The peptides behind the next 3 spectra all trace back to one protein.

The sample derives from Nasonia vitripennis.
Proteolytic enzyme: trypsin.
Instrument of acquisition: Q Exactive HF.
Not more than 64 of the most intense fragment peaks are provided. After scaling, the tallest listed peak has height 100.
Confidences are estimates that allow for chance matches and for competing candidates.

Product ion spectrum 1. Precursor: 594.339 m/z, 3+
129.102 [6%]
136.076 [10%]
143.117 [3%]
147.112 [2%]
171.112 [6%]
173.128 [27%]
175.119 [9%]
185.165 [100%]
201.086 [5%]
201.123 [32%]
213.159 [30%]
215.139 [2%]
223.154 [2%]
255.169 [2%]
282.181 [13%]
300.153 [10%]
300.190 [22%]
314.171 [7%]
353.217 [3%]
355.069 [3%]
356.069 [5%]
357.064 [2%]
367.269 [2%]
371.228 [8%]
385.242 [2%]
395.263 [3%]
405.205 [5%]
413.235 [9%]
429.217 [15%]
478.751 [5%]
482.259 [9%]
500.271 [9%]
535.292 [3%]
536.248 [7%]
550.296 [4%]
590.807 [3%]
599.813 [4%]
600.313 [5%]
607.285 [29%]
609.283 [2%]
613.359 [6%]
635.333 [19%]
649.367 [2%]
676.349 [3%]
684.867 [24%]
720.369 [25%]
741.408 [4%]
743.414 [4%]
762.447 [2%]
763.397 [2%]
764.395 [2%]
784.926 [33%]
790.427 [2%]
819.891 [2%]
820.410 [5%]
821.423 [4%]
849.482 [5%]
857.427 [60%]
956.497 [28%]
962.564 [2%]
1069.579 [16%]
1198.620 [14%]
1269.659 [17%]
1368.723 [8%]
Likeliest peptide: VISIVAELVHIAMTER (99%)
Marked peaks:
ion	m/z
a2	185.165
y7	857.427
y14^2	784.926
internal-IS	201.123
b2	213.159
y5	607.285
y8	956.497
internal-IS-CO	173.128
y6	720.369
y12^2	684.867
b3	300.190
y11^2	635.333
y11	1269.659
y9	1069.579
y7^2	429.217
y10	1198.620
b3-H2O	282.181
internal-VAE	300.153
internal-IVAE	413.235
y1	175.119
internal-SIVA	371.228
y12	1368.723
y4	536.248
internal-AEL	314.171
internal-VA	171.112
internal-AE	201.086
y8^2	478.751
y10^2 13C	600.313
y3	405.205
y10^2	599.813
y13^2	741.408
b4-H2O	395.263
y9^2	535.292
internal-VA-CO	143.117
y12-NH3^2	676.349
y10-H2O^2	590.807

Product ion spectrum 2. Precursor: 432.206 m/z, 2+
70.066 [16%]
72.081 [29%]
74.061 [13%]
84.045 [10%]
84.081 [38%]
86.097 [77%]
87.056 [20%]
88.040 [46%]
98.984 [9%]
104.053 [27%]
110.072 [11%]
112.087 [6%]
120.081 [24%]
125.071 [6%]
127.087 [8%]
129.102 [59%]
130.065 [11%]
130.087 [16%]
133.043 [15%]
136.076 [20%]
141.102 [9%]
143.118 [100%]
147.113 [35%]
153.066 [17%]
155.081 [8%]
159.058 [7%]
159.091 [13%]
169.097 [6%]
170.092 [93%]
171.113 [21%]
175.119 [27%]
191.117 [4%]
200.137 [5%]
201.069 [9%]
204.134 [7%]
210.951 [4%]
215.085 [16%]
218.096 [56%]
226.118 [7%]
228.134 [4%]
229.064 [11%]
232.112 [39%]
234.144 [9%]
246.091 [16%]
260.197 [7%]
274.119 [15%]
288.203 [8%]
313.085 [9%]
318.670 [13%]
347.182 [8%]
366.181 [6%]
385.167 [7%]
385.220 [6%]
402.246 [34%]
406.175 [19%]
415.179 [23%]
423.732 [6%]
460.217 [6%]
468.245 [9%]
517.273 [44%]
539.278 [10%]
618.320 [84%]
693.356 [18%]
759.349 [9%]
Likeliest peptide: NMTDNLR (99%)
Marked peaks:
ion	m/z
y5	618.320
imm L/I	86.097
a2	218.096
imm D	88.040
y4	517.273
y3	402.246
imm M	104.053
y1	175.119
a1	87.056
b2	246.091
imm T	74.061
b2-NH3	229.064
y2	288.203
imm R-NH3	112.087
y3-NH3	385.220
y6-H2O^2	366.181
Probably mixed in: GIGPAYASK, charge 2, m/z 432.23; its peaks: y1 147.113, b2 171.113, b3 228.134, y2 234.144, y4 468.245, y5 539.278, y7 693.356

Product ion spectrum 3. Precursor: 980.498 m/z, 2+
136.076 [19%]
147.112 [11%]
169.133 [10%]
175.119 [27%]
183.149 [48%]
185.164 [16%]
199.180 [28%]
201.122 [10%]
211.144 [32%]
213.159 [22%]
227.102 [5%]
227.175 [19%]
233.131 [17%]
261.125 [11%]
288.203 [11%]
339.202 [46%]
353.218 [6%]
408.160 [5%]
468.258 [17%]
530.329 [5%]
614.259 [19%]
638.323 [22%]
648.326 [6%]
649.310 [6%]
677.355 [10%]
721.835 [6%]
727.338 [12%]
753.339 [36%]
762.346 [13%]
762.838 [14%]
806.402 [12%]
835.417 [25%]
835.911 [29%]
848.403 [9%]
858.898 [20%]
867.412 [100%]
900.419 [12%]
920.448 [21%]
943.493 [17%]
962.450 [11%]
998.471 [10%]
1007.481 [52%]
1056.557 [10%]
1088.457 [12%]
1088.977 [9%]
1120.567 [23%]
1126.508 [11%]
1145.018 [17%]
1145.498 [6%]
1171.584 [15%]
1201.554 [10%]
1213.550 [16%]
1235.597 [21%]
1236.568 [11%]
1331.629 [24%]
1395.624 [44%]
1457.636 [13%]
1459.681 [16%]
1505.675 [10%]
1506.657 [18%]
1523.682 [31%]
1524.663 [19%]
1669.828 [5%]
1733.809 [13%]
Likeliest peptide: LIPIQC(cam)DLSNEM(ox)EIIR (99%)
Marked peaks:
ion	m/z
y14^2	867.412
y8	1007.481
internal-IP-CO	183.149
internal-PIQ	339.202
y11	1395.624
y12-H2O^2	753.339
internal-IP	211.144
y12	1523.682
a2	199.180
y1	175.119
y14-CH4SO^2	835.417
y11-CH4SO	1331.629
y9	1120.567
y7	920.448
y10	1235.597
y14-NH3^2	858.898
b2	227.175
internal-PIQC(cam)D	614.259
y12-NH3	1506.657
y12-CH4SO	1459.681
y14	1733.809
y12^2	762.346
y6	806.402
y2	288.203
internal-LS	201.122
y12-H2O	1505.675
y14-CH4SO	1669.828
y4	530.329

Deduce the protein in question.
Uncharacterized protein (100121819, A0A7M6W5T7).

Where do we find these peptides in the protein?
LIPIQCDLSNEMEIIR (57-72), NMTDNLR (170-176), VISIVAELVHIAMTER (188-203).

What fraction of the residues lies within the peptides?
39 of 247 residues, which is 16%.